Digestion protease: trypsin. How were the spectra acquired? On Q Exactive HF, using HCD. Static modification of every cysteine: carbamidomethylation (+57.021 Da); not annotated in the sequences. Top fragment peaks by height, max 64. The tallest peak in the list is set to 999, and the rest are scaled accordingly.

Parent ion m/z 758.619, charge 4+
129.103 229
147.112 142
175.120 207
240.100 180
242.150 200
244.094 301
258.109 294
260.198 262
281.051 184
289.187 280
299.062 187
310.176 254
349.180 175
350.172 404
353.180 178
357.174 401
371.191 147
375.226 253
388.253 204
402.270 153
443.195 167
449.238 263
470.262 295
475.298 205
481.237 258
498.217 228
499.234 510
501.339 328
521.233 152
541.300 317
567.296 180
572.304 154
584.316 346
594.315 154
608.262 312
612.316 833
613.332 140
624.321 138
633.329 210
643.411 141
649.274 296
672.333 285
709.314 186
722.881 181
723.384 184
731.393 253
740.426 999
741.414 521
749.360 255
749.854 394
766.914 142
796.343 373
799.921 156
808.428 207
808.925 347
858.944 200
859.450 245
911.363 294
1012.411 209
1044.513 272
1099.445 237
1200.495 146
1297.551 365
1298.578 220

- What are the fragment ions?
  175.12 = y1 +R, 349.18 = y3 +SS, 521.23 = y5 +GD, 608.26 = y6 +S, 709.31 = y7 +T, 796.34 = y8 +S, 911.36 = y9 +D, 1012.41 = y10 +T, 1099.45 = y11 +S, 1200.50 = y12 +T, 1297.55 = y13 +P, 649.27 = y13++, 258.11 = b2 +QE, 633.33 = b11++, 731.39 = b13++ +PV, 766.91 = b14++ +A, 240.10 = b2-H2O, 624.32 = b11-H2O++, 722.88 = b13-NH3++, 808.43 = b15-H2O++, 808.93 = b15-NH3++, 858.94 = b16-H2O++, 859.45 = b16-NH3++, 371.19 = internal ATTP, 470.26 = internal PVATT, 723.38 = b13-NH3++ M+1

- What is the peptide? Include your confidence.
  QEKPAERPVETPVATTPTSTDSTSGDSSR (99%)

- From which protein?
  UV excision repair protein RAD23 homolog B (RAD23B, Q29RK4), residues 145 to 173 (shared; other genes: 1).